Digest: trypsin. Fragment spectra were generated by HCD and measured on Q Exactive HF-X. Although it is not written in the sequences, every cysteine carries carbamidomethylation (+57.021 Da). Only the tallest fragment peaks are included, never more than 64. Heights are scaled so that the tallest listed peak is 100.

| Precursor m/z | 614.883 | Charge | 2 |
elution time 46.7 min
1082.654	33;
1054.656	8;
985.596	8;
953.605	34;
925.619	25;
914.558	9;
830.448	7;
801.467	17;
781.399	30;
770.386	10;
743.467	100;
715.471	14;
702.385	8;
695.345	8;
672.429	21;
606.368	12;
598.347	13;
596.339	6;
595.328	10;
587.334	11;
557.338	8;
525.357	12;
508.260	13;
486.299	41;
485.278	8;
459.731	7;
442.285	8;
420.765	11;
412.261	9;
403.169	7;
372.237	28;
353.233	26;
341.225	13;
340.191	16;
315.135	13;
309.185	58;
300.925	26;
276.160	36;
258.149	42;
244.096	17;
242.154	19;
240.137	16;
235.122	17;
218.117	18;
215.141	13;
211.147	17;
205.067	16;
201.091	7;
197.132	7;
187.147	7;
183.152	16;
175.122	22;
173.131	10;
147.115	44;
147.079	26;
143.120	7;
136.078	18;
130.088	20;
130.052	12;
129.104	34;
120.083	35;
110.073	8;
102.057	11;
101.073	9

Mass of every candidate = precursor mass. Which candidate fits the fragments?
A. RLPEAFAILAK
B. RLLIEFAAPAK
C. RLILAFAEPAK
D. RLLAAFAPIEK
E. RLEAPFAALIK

The answer is D, RLLAAFAPIEK. For the b and y ions, the match counts are 2 for A, 3 for B, 4 for C, 11 for D and 3 for E.

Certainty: 99%
Assignments: immonium E 102.057 | immonium F 120.083 | y(1)-H2O 129.104 | y(1)-NH3 130.088 | y(1) 147.115 | y(2)-H2O 258.149 | y(2) 276.160 | int(PIE) 340.191 | b(7)++ 372.237 | b(8)++ 420.765 | y(4) 486.299 | b(5) 525.357 | y(5) 557.338 | precursor-NH3++ 606.368 | b(6) 672.429 | a(7) 715.471 | b(7) 743.467 | b(9) 953.605 | a(10) 1054.656 | b(10) 1082.654
Apparently also in the isolation window: NEALTILNNAR (2+), giving y(1) 175.122 | b(2) 244.096 | b(3) 315.135 | y(5) 587.334 | y(7) 801.467 | y(8) 914.558 | y(9) 985.596